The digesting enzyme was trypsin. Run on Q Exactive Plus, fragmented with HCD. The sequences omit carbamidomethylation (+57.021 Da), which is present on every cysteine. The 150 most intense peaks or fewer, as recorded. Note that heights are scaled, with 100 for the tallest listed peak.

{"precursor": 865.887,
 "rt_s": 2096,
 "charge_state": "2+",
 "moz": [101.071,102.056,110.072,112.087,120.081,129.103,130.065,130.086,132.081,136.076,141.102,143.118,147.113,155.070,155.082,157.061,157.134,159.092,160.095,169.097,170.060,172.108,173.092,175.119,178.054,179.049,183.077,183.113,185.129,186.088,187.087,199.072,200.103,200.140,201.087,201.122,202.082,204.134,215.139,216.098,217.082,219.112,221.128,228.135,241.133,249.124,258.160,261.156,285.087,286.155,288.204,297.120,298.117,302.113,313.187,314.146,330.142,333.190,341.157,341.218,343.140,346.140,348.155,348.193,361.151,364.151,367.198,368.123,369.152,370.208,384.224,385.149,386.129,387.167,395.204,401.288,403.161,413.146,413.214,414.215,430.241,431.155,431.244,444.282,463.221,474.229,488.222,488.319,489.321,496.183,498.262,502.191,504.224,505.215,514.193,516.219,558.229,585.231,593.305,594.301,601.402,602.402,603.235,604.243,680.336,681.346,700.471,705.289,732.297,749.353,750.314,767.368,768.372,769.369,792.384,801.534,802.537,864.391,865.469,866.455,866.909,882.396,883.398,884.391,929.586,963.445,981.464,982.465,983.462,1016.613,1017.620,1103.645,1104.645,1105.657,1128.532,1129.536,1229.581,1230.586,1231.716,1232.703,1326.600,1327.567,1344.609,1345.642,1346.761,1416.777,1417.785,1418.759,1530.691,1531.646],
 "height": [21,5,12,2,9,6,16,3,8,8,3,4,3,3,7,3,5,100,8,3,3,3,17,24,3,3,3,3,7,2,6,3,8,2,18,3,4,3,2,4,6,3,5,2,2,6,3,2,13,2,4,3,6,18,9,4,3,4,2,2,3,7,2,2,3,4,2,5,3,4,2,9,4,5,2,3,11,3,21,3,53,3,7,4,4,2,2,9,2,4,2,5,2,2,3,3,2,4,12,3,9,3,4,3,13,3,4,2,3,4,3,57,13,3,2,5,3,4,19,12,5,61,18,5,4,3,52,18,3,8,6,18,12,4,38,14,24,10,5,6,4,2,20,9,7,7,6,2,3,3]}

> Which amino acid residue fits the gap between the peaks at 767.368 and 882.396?
The interval measures 115.028 and matches aspartate (D), residue mass 115.027.

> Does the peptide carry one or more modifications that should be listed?
No.

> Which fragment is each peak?
y1 at 175.119; y3 at 333.190; y4 at 430.241; y5 at 593.305; y6 at 680.336; y7 at 767.368; y8 at 882.396; y9 at 981.464; y10 at 1128.532; y11 at 1229.581; y12 at 1344.609; y13 at 1530.691; b2 at 201.087; b3 at 387.167; b4 at 502.191; b5 at 603.235; b6 at 750.314; y2-H2O at 258.160; y4-NH3 at 413.214; y7-H2O at 749.353; y9-H2O at 963.445; y12-H2O at 1326.600; b2-H2O at 183.077; b3-H2O at 369.152; b5-H2O at 585.231; b6-H2O at 732.297; a2 at 173.092; PG internal at 155.082; DT-H2O internal at 199.072; DT internal at 217.082; TF-CO internal at 221.128; TF internal at 249.124; WD internal at 302.113; SYP-H2O internal at 330.142; DTF-H2O internal at 346.140; SYP internal at 348.155; TFV internal at 348.193; DTF internal at 364.151; WDT-H2O internal at 385.149; WDT internal at 403.161; EWD-H2O internal at 413.146; EWD internal at 431.155; DTFV internal at 463.221; E immonium at 102.056; R-NH3 immonium at 112.087; F immonium at 120.081; Y immonium at 136.076; W immonium at 159.092; W immonium isotope at 160.095; y4-NH3 isotope at 414.215; y4 isotope at 431.244; b5 isotope at 604.243; y7 isotope at 768.372; y7 2nd isotope at 769.369; y8 isotope at 883.398; y9 isotope at 982.465; y9 2nd isotope at 983.462; y10 isotope at 1129.536; y11 isotope at 1230.586

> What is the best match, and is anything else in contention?
AEWDTFVDSSYPGTR
Estimated confidence: near certain

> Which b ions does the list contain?
b2, b3, b4, b5 and b6.